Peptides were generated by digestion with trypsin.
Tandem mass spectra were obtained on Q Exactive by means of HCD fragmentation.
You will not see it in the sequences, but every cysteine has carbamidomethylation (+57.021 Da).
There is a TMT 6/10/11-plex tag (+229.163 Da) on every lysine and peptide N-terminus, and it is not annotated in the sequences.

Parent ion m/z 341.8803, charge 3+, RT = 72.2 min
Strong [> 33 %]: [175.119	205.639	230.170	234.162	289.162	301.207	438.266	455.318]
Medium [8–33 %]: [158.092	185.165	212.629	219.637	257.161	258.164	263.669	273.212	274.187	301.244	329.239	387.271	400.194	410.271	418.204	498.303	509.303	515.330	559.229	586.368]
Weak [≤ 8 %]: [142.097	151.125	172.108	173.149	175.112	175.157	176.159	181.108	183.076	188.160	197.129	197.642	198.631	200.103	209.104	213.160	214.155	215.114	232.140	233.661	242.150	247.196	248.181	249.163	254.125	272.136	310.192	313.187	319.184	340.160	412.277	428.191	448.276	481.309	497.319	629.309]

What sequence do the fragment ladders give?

The precursor m/z of 341.8803 at charge 3+ translates to a neutral mass of 1022.619 Da.

The y ladder begins at 19.018 (water plus a proton) and is read from the C-terminus:
y1 175.119: +156.101 = R
y2 274.187: +99.068 = V
y3 387.271: +113.084 = L/I
y4 515.330: +128.059 = Q
y5 586.368: +71.038 = A
Final y -> MH+: 437.26 = a gap that could be A + H, after taking off the terminal +229.16

From the N-terminus, the b series, with one proton (1.007) as its origin:
b1 301.207: +300.200 = A with the terminal +229.16
b2 438.266: +137.059 = H
b3 509.303: +71.037 = A

matched_peptide = AHAQLVR; calculated_mass = 1022.619 Da. Note that the steps do not separate L from I.

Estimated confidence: 0.99
Matched peaks:
158.092 → y1-NH3
172.108 → int AQ-CO
175.119 → y1
181.108 → int HA-CO
185.165 → int LV-CO
200.103 → int AQ
209.104 → int HA
213.160 → int LV
214.155 → int QL-CO
219.637 → b2 2+
230.170 → tag ion
242.150 → int QL
257.161 → y2-NH3
273.212 → a1
274.187 → y2
301.207 → b1
313.187 → int AQL
319.184 → b4 2+
387.271 → y3
410.271 → a2
438.266 → b2
481.309 → a3
497.319 → y4-H2O
498.303 → y4-NH3
509.303 → b3
515.330 → y4
586.368 → y5